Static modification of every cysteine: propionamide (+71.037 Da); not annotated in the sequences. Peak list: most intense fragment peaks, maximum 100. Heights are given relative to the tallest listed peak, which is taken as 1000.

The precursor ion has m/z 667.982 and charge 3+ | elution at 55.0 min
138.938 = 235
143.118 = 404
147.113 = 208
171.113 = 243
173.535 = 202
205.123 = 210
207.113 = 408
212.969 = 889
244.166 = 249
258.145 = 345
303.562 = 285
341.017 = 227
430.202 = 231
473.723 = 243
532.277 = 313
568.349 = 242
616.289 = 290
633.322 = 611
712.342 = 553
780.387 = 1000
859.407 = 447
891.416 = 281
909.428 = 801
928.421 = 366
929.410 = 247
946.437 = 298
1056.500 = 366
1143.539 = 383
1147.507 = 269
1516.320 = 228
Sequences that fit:
1. QREPGSGFSFEFTEQQK (99%)
Mods: none; Share of listed intensity explained: 63%; Peptide ends: one end was not made by the enzyme
Peak labels:
m/z 147.113: y1
m/z 258.145: y2-NH3
m/z 430.202: b8²⁺
m/z 473.723: b9²⁺
m/z 532.277: y4
m/z 616.289: y5-NH3
m/z 633.322: y5
m/z 712.342: b7
m/z 780.387: y6
m/z 859.407: b8
m/z 891.416: y7-H2O
m/z 909.428: y7
m/z 928.421: b16²⁺
m/z 929.410: b9-NH3
m/z 946.437: b9
m/z 1056.500: y8
m/z 1143.539: y9

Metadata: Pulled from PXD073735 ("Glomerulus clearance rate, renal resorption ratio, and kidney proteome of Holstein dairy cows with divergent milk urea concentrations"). The sample under study is from Bos taurus. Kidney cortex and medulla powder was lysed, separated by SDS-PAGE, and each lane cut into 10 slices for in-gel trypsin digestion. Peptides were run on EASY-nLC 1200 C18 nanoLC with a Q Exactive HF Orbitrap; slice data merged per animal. Recorded for this sample: strain: German Holstein; material: kidney cortex and medulla; medium: total mixed ration, 15% crude protein. Digestion was done with trypsin. The mass spectrometer was Q Exactive HF.